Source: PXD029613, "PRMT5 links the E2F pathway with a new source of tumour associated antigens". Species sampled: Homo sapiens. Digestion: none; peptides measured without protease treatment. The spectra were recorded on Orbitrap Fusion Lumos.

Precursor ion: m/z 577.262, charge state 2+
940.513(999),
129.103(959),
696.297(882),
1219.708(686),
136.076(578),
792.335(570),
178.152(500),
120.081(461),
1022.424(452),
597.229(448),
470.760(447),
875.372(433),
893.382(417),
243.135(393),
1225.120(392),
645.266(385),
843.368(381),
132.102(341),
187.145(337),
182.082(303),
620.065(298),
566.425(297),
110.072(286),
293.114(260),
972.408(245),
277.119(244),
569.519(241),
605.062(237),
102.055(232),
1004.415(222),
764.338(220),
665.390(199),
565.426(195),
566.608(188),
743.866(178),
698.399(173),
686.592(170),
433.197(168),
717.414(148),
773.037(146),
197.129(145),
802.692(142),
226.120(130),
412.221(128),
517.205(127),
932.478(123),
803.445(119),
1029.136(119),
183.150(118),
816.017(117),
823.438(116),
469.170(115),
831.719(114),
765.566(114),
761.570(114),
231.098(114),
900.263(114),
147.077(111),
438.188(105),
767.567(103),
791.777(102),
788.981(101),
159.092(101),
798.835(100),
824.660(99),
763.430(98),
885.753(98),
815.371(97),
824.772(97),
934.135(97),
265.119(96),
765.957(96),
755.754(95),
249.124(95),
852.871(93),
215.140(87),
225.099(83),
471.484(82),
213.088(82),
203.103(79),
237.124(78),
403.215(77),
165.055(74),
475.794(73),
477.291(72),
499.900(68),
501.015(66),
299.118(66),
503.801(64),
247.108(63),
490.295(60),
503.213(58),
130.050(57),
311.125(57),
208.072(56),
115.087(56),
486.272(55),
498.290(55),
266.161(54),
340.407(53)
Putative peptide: YTDHQFTEL, probability 98%
Molecular formula: C52H72N12O18
Intensity explained: 27%
Organism: Homo sapiens
Observed mass: 1152.509 Da
Order not shown by the fragments: Y1-T2, D3-H4
What each peak is: 132.102 is y1; 265.119 is b2; 517.205 is b4; 645.266 is b5; 792.335 is b6; 893.382 is b7; 1022.424 is b8; 243.135 is y2-H2O; 247.108 is b2-H2O; 875.372 is b7-H2O; 438.188 is b7-H2O++; 1004.415 is b8-H2O; 237.124 is a2; 764.338 is a6; 102.055 is imm. E; 110.072 is imm. H; 120.081 is imm. F; 136.076 is imm. Y